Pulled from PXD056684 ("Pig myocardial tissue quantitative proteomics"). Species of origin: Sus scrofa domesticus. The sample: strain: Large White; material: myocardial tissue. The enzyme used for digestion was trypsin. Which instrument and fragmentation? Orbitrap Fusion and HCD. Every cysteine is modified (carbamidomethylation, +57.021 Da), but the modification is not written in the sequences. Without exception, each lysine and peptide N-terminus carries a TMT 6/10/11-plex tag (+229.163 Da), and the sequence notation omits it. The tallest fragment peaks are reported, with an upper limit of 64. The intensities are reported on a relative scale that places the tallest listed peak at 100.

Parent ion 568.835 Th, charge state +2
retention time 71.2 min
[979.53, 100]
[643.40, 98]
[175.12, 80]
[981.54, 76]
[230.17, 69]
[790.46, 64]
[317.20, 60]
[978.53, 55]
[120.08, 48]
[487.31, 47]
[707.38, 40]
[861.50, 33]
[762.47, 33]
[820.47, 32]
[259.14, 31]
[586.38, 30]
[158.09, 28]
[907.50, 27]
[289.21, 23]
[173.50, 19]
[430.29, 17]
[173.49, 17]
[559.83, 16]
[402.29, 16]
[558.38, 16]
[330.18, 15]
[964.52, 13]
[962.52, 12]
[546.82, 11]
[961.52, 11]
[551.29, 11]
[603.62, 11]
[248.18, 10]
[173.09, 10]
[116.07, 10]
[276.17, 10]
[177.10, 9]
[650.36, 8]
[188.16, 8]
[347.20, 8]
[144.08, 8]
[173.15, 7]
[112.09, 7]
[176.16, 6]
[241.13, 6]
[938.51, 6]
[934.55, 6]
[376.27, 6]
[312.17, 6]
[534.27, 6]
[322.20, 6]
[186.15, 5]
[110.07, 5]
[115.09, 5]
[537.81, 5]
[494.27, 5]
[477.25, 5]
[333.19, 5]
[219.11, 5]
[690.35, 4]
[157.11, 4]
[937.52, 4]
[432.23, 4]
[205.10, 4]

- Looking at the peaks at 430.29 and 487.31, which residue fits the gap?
  gap=57.02; residue=glycine (G); residue mass=57.02

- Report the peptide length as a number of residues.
  It has 9 residues.

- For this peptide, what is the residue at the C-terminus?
  Arginine, symbol R.

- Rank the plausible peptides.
  SIGVGFATR
Chance of being right: 99%

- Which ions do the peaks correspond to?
  175.12 → y1 +R
276.17 → y2 +T
347.20 → y3 +A
494.27 → y4 +F
551.29 → y5 +G
650.36 → y6 +V
707.38 → y7 +G
820.47 → y8 +I
317.20 → b1 +S
430.29 → b2 +I
487.31 → b3 +G
586.38 → b4 +V
643.40 → b5 +G
790.46 → b6 +F
861.50 → b7 +A
157.11 → y1-H2O
158.09 → y1-NH3
259.14 → y2-NH3
330.18 → y3-NH3
477.25 → y4-NH3
534.27 → y5-NH3
690.35 → y7-NH3
289.21 → a1
402.29 → a2
558.38 → a4
762.47 → a6
559.83 → prec-H2O 2+
173.09 → internal AT
177.10 → internal GF-CO
205.10 → internal GF
219.11 → internal FA
112.09 → imm(R-NH3)
120.08 → imm(F)
230.17 → cleaved tag